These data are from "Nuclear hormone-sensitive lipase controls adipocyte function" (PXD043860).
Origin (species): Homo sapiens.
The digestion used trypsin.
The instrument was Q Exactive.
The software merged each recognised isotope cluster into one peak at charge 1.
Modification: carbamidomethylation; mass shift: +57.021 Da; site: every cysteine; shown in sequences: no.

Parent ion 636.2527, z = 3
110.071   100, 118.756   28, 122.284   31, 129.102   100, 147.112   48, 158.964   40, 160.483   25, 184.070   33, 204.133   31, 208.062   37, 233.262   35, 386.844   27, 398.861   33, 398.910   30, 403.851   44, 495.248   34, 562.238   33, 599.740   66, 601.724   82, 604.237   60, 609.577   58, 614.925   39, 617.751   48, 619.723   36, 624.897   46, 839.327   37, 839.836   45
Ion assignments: 110.071 is Imm-H | 129.102 is y1-H2O | 147.112 is y1 | 204.133 is y2 | 495.248 is y4 | 839.327 is y14 2+ | 839.836 is y14 2+ isotope
Candidate sequences:
1. NDSGDHSDHM(ox)HYYQGK (confidence 90%)
Monoisotopic mass: 1905.7336 Da | Precursor mass error: +1.4 ppm | Matched intensity: 32% | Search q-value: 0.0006 | Order not fixed by the main ion series: N1-D2, S3-Y12, Y13-Q14